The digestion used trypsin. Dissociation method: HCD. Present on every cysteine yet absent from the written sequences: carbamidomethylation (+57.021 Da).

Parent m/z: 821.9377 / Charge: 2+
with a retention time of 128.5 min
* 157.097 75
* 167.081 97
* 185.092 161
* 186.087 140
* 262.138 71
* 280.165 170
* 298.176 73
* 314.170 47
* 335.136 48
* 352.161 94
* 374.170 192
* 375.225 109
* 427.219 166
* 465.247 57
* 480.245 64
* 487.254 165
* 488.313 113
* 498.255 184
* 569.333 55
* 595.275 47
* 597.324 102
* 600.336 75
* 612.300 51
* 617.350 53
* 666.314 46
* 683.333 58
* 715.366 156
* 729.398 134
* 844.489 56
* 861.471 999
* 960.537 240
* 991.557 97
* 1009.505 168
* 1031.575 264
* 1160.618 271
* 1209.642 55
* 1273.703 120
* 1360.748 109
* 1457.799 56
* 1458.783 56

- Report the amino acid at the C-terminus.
  Residue: lysine (K).

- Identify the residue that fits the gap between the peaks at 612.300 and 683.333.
  With a residue mass of 71.037, alanine (A) matches the gap of 71.033.

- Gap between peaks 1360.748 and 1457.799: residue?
  The step is 97.051; proline (P) has residue mass 97.053 and matches it.

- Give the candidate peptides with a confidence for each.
  ANPSLEAVPFEILDK, 99%

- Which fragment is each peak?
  [(861.471, "y7+"), (1160.618, "y10+"), (1031.575, "y9+"), (960.537, "y8+"), (374.170, "internal PFE"), (498.255, "internal PSLEA"), (280.165, "internal PSL-H2O"), (1009.505, "b10-NH3+"), (427.219, "internal PSLE"), (487.254, "internal PFEI"), (185.092, "internal PS"), (715.366, "internal PFEILD"), (186.087, "b2+"), (729.398, "y13++"), (1273.703, "y11+"), (488.313, "y4+"), (375.225, "y3+"), (1360.748, "y12+"), (597.324, "internal PSLEAV"), (167.081, "internal PS-H2O"), (352.161, "b4-H2O+"), (600.336, "internal PFEIL"), (157.097, "internal PS-CO"), (298.176, "internal PSL"), (262.138, "y2+"), (683.333, "b7+"), (465.247, "b5-H2O+"), (1457.799, "y13+"), (617.350, "y5+"), (612.300, "b6+"), (595.275, "b6-NH3+"), (314.170, "internal LEA"), (666.314, "b7-NH3+")]

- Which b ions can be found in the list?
  b2, b6 and b7.

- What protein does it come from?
  Lipoprotein ABC transporter permease (B9G79_03545, A0A1Z3N5F9, Bdellovibrio bacteriovorus), residues 239 to 253.

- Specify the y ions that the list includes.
  y2, y3, y4, y5, y7, y8, y9, y10, y11, y12 and y13.